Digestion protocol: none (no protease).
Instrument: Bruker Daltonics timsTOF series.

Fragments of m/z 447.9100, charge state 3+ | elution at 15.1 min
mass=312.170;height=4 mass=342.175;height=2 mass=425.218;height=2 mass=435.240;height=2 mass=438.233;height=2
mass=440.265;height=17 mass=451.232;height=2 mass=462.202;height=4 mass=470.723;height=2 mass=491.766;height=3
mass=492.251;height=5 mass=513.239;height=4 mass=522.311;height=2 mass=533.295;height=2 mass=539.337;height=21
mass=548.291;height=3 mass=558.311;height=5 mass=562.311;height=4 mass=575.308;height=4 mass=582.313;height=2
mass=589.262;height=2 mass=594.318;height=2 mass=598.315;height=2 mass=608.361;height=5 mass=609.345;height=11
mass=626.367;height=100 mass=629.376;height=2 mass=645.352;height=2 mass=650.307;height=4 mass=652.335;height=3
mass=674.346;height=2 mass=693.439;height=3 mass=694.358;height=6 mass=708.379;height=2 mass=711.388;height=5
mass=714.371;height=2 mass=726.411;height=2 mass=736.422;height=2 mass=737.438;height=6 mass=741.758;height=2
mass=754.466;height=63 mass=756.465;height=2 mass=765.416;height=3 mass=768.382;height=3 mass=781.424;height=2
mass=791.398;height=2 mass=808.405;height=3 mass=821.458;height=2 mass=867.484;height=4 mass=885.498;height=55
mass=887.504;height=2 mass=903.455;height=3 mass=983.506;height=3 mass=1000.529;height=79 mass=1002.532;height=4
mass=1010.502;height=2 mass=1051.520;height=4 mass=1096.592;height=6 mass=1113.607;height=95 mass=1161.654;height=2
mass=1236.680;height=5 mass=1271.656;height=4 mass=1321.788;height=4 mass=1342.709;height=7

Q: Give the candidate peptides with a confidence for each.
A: DLIDMKSVKHR
Est. probability: 0.99

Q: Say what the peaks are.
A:
ion	m/z
y2	312.17
y3	440.27
DMKS internal	462.20
y8-H2O++	491.77
y8-NH3++	492.25
y4-NH3	522.31
y4	539.34
y9-H2O++	548.29
b10-H2O++	575.31
y5-H2O	608.36
y5-NH3	609.35
y5	626.37
y6-NH3	737.44
y6	754.47
y7-H2O	867.48
y7	885.50
y8-NH3	983.51
y8	1000.53
y9-NH3	1096.59
y9	1113.61